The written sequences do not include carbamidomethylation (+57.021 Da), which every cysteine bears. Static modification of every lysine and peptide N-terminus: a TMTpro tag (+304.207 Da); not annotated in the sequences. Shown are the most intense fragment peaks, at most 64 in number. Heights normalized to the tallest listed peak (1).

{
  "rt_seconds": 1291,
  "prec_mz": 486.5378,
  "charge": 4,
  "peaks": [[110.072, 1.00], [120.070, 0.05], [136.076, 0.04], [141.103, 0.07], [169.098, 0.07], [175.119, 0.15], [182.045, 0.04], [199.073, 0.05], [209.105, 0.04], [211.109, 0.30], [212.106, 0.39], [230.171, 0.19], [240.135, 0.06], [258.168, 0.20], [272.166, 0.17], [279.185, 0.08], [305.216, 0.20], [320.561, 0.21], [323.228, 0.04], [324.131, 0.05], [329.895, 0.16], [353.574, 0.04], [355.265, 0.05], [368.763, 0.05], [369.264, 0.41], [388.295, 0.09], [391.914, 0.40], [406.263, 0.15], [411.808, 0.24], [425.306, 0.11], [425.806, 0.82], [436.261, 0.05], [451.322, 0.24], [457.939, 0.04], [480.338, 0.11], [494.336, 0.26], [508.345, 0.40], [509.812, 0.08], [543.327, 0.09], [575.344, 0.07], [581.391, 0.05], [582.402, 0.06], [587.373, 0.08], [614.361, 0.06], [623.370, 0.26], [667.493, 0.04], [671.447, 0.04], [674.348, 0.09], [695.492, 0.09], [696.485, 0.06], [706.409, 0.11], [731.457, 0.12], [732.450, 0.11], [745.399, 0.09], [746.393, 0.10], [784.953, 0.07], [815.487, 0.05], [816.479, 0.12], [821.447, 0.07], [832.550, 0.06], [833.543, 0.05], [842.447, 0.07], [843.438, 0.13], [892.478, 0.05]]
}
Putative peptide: KIHADM(ox)DGK (confidence 0.99)
Modifications: oxidation on M6
Molecular formula: C66[13C]21H146N16[15N]6O24S
Calculated monoisotopic mass: 1942.1128 Da
Matched intensity: 49%
Backbone bonds with an ion: 8 of 8
Organism: Mus musculus
Residues the ladder does not order: none
Fragment matches:
  110.072 H immonium
  209.105 int(HA)
  305.216 intact tag
  324.131 int(HAD)
  329.895 b3+++
  353.574 b4+++
  369.264 b1++
  391.914 b5+++
  425.806 b2++
  451.322 y1
  494.336 b3++
  508.345 y2
  587.373 b5++
  623.370 y3
  706.409 y4-CH4SO
  892.478 y6-CH4SO

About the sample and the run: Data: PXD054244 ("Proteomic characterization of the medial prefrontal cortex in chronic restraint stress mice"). Taxon: Mus musculus. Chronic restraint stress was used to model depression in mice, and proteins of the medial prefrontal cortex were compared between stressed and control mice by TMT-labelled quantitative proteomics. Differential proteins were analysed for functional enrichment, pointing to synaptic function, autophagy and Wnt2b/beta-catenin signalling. Sample details: material: medial prefrontal cortex. Peptides were produced with trypsin as the protease. Mass spectrometer: Orbitrap Fusion Lumos.